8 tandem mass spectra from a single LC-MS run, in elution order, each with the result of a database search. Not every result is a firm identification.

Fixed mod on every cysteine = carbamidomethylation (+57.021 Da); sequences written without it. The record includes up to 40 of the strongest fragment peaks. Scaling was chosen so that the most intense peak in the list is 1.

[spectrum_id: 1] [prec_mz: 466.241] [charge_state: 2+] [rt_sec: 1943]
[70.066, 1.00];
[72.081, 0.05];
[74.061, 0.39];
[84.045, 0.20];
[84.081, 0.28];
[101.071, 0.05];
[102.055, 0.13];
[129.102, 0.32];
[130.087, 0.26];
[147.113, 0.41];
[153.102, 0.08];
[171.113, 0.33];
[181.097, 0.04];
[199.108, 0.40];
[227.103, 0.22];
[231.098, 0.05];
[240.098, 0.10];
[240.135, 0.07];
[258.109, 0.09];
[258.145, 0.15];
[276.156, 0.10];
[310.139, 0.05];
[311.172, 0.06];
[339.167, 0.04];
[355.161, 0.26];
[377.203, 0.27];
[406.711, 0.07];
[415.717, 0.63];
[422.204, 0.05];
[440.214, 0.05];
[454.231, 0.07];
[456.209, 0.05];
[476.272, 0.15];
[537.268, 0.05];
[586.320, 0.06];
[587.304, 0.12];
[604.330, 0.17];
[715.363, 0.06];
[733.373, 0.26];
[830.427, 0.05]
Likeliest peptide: TPEQVTEK
Chance of being right: 0.99
Next best: none in contention
Intensity explained: 95%; Source protein: Acid sugar phosphatase (nagD, Q99VE8); Position in protein: 49-56
Interpreted peaks:
70.066 P immonium
72.081 V immonium
74.061 a1
84.045 E-H2O immonium
84.081 K-NH3 immonium
101.071 Q immonium
102.055 E immonium
129.102 y1-H2O
130.087 y1-NH3
147.113 y1
171.113 a2
181.097 b2-H2O
199.108 b2
227.103 internal PE
231.098 internal TE
240.098 internal EQ-H2O
258.109 internal EQ
258.145 y2-H2O
276.156 y2
310.139 b3-H2O
355.161 internal PEQ
377.203 y3
406.711 y7-H2O^2+
415.717 y7^2+
454.231 internal PEQV
456.209 b4
476.272 y4
537.268 b5-H2O
586.320 y5-H2O
587.304 y5-NH3
604.330 y5
715.363 y6-H2O
733.373 y6
830.427 y7

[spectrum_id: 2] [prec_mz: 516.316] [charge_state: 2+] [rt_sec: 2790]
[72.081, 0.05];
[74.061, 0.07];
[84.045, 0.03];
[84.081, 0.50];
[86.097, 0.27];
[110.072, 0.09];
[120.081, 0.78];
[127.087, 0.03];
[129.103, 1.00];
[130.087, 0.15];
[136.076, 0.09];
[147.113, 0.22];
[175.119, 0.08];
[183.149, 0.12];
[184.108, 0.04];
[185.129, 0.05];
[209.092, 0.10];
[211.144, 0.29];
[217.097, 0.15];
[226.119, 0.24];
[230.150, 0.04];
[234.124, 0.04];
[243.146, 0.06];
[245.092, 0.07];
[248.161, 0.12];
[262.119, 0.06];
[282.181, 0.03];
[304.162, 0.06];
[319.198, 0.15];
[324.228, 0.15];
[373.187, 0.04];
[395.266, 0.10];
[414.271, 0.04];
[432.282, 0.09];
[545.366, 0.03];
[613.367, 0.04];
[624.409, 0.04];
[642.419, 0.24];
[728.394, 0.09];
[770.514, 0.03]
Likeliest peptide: FNKPLIATK
Chance of being right: 0.99
Next best: none in contention
Intensity explained: 81%
Interpreted peaks:
74.061 T immonium
84.081 K-NH3 immonium
86.097 L/I immonium
120.081 F immonium
129.103 y1-H2O
130.087 y1-NH3
147.113 y1
183.149 internal PL-CO
185.129 internal IA
211.144 internal PL
230.150 y2-H2O
234.124 a2
243.146 internal NK
245.092 b2-NH3
248.161 y2
262.119 b2
319.198 y3
324.228 internal PLI
373.187 b3-NH3
395.266 internal PLIA
414.271 y4-H2O
432.282 y4
545.366 y5
624.409 y6-H2O
642.419 y6
770.514 y7

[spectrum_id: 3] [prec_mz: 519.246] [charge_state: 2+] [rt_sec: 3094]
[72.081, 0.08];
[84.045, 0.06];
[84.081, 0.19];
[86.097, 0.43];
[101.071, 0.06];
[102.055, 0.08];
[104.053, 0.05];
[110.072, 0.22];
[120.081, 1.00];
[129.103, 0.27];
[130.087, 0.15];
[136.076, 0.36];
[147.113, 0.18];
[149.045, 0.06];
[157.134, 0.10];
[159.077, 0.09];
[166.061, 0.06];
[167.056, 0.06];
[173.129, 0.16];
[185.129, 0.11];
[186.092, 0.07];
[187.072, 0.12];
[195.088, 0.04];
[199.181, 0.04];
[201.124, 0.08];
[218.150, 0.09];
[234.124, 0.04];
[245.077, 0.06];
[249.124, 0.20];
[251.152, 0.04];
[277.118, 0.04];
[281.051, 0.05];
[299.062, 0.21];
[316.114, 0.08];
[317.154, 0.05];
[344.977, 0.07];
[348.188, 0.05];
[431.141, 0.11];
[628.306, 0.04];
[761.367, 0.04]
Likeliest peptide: FEDAEDIAK
Chance of being right: 0.90
Next best: none in contention
Intensity explained: 66%
Interpreted peaks:
84.045 E-H2O immonium
84.081 K-NH3 immonium
86.097 L/I immonium
102.055 E immonium
120.081 F immonium
129.103 y1-H2O
130.087 y1-NH3
147.113 y1
157.134 internal IA-CO
159.077 internal DA-CO
185.129 internal IA
187.072 internal DA
201.124 y2-NH3
218.150 y2
245.077 internal ED
249.124 a2
277.118 b2
316.114 internal EDA
431.141 internal DAED
761.367 y7

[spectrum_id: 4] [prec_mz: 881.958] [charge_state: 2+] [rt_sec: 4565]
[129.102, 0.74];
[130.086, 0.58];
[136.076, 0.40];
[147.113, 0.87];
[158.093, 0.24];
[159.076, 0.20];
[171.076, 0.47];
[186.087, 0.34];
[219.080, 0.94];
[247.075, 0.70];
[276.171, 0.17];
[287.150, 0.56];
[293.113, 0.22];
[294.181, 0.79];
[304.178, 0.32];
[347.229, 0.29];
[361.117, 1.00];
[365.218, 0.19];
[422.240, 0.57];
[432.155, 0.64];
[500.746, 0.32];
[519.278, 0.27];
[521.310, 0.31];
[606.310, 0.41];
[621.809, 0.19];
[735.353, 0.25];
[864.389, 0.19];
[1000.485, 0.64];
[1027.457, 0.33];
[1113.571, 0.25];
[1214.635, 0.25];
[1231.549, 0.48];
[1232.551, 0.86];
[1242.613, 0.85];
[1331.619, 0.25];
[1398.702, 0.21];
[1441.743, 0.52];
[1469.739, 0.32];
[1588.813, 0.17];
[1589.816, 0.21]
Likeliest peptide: FRPINENELEVGAFK
Chance of being right: 0.99
Next best: none in contention
Intensity explained: 48%
Interpreted peaks:
129.102 y1-H2O
130.086 y1-NH3
147.113 y1
276.171 y2-H2O
287.150 b2-NH3
294.181 y2
304.178 b2
365.218 y3
422.240 y4
500.746 b8^2+
521.310 y5
621.809 b10^2+
1000.485 b8
1113.571 b9
1242.613 b10
1398.702 b12
1441.743 y13-H2O
1469.739 b13

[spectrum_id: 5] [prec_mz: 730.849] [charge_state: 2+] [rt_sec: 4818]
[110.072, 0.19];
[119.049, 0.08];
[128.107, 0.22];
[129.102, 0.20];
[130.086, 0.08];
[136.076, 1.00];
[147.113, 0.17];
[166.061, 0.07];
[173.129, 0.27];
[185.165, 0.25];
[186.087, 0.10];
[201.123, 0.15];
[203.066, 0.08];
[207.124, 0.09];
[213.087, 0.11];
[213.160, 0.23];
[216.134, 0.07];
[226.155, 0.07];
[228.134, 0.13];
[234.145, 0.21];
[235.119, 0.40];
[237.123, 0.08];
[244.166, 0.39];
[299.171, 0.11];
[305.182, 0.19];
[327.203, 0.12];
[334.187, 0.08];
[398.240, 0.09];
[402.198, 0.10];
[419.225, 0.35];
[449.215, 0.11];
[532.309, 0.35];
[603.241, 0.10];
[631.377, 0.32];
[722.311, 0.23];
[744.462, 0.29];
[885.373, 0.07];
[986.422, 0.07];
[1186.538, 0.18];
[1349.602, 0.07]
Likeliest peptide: SDLPDFNEIADPK
Chance of being right: 0.90
Next best: none in contention
Intensity explained: 13%
Interpreted peaks:
129.102 y1-H2O
130.086 y1-NH3
147.113 y1
203.066 b2
226.155 y2-H2O
244.166 y2
Likely also present: VTYTPHVDTGDYVIVINASK, charge 3, m/z 731.38; its peaks: b2 201.123, y2 234.145, y3 305.182, y4 419.225, y5 532.309, y6 631.377, y7 744.462, b11 1186.538, b12 1349.602

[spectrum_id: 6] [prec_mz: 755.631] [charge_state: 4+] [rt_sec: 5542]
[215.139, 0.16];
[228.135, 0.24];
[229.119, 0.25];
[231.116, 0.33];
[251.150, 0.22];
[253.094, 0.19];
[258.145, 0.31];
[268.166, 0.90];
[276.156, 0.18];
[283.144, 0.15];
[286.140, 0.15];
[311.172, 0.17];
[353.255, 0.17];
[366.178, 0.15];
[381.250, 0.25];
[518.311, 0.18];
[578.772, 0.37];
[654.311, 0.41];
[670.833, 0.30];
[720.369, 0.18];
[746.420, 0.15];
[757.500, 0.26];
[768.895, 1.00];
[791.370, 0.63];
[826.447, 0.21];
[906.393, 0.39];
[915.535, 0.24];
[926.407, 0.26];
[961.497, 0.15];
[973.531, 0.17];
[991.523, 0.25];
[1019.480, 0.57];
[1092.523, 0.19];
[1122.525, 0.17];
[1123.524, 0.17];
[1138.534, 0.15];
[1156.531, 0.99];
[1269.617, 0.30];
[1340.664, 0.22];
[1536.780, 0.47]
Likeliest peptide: MVEGLM[Oxidation]HDLNITIPVAIHLDHGSSFEK
Chance of being right: 0.80
Next best: M[Oxidation]VEGLMHDLNITIPVAIHLDHGSSFEK, 0.05
Source protein: Fructose-bisphosphate aldolase (fba, P67477); Position in protein: 66-92
Interpreted peaks, taking the likeliest candidate:
215.139 internal IT
228.135 internal LN
229.119 internal VE
231.116 b2
251.150 internal IH
253.094 internal HD
258.145 y2-H2O
268.166 internal PVA
276.156 y2
286.140 internal VEG
366.178 internal HDL
381.250 internal IPVA
518.311 internal PVAIH
578.772 y10^2+
654.311 y6
670.833 y12^2+
720.369 y13^2+
768.895 y14^2+
791.370 y7
906.393 y8
1019.480 y9
1092.523 b10-CH4SO
1138.534 y10-H2O
1340.664 y12
1536.780 y14

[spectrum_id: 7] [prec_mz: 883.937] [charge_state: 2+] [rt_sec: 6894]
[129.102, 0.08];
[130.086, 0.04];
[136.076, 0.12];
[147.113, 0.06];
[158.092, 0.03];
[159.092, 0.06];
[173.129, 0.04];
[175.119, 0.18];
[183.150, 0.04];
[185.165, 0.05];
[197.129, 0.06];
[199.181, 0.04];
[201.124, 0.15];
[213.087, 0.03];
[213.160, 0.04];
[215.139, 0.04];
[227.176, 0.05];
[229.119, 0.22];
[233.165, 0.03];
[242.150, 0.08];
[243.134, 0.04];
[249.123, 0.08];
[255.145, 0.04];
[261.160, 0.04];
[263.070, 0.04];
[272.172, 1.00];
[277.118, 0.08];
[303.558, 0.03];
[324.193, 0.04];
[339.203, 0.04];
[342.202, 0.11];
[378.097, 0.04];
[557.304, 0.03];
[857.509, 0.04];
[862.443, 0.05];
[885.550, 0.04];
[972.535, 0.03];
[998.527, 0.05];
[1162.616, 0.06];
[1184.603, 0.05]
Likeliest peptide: IFYAFDLEDYITTR
Chance of being right: 0.60
Next best: none in contention
Interpreted peaks:
136.076 Y immonium
158.092 y1-NH3
175.119 y1
233.165 a2
261.160 b2
Likely also present: EVILQWLEQAGIDPR, charge 2, m/z 883.98; its peaks: b2 229.119, y2 272.172, b3 342.202, y5 557.304, y9 998.527, y10 1184.603

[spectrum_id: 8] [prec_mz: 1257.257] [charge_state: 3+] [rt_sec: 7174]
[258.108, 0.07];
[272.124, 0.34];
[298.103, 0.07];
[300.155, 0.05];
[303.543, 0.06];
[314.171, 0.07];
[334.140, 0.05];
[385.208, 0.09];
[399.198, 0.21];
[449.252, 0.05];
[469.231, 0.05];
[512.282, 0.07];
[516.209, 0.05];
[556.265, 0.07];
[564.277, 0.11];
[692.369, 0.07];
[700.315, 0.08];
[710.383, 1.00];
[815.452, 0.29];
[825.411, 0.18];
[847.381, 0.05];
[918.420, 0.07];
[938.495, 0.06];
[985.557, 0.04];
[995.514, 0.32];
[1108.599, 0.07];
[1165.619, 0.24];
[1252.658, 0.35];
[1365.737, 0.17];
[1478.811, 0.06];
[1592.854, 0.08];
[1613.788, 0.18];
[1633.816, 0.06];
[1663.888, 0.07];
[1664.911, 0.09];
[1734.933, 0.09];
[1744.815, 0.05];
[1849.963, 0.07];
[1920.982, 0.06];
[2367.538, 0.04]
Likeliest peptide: AAELEGEFAEMNGWNAEADAANLLSGLGIDPTLHDK
Chance of being right: 0.99
Next best: none in contention
Intensity explained: 79%
Interpreted peaks:
258.108 internal ADA
272.124 b3
300.155 internal LEG
314.171 internal AEL
334.140 internal GEF
385.208 b4
399.198 y3
449.252 internal PTLH
512.282 y4
564.277 internal PTLHD
692.369 y6-H2O
700.315 b7
710.383 y6
825.411 y7
847.381 b8
918.420 b9
938.495 y8
995.514 y9
1108.599 y10
1165.619 y11
1252.658 y12
1365.737 y13
1478.811 y14
1592.854 y15
1663.888 y16
1734.933 y17
1849.963 y18

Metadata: The sample was obtained from Staphylococcus aureus. Experimental condition: strain: SA191REV (sequence type 239); material: cells; medium: LB. The sample was digested using trypsin. The instrument in this experiment was Q Exactive HF.